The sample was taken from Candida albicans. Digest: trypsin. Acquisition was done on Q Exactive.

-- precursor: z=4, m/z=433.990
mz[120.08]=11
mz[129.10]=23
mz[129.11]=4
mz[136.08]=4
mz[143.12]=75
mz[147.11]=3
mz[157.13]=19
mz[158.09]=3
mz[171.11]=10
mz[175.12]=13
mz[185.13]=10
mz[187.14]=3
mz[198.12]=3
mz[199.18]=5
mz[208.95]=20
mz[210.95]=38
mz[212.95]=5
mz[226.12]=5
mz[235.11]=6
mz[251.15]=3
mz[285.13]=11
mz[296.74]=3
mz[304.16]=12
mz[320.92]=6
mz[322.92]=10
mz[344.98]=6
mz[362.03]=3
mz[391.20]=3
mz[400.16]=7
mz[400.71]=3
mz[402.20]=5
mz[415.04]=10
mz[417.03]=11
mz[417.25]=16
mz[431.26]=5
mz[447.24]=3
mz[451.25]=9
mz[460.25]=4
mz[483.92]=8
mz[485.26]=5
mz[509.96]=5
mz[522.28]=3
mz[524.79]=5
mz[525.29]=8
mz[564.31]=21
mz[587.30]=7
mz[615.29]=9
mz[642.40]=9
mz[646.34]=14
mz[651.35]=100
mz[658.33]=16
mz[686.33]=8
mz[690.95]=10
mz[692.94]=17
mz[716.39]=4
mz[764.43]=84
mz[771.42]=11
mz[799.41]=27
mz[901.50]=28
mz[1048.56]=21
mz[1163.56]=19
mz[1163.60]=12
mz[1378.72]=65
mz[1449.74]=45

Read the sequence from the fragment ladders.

The precursor at m/z 433.990, charge 4+, has a neutral mass of 1731.931 Da.

Reading the y ions from the C-terminus, with water plus a proton (19.018) as the start:
y1 175.12: +156.10 = R
y2 304.16: +129.04 = E
y3 417.25: +113.09 = L/I
y4 564.31: +147.06 = F
y5 651.35: +87.04 = S
y6 764.43: +113.08 = L/I
y7 901.50: +137.07 = H
y8 1048.56: +147.06 = F
y9 1163.60: +115.04 = D
y11 1378.72: +215.12 = possibly K + S (order not shown)
y12 1449.74: +71.02 = A
From the last y ion up to MH+: 283.20 = an open gap

Combined: [283.20]A[215.12]DFHLSFLER. These steps give only the mass of each gap. Mass does not tell L from I, so L stands for either.

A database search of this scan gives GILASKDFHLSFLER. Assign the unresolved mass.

283.20 = GIL (calculated 283.190)
215.12 = SK (calculated 215.127)
The whole peptide comes to 1731.931 Da, against 1731.931 measured.

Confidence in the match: confident
Peaks accounted for:
- y1+, 175.12
- y2+, 304.16
- y3+, 417.25
- y4+, 564.31
- y5+, 651.35
- y6+, 764.43
- y7+, 901.50
- y7++, 451.25
- y8+, 1048.56
- y8++, 524.79
- y9+, 1163.60
- y10++, 646.34
- y11+, 1378.72
- y11+++, 460.25
- y12+, 1449.74
- y12+++, 483.92
- b2+, 171.11
- b9++, 485.26
- y1-NH3+, 158.09
- y12-H2O++, 716.39
- b14-NH3++, 771.42
- a2+, 143.12
- internal LA-CO, 157.13
- internal LA, 185.13
- internal SF, 235.11
- internal HL, 251.15
- internal FH, 285.13
- internal DFH, 400.16
- internal ASKD, 402.20
- immonium F, 120.08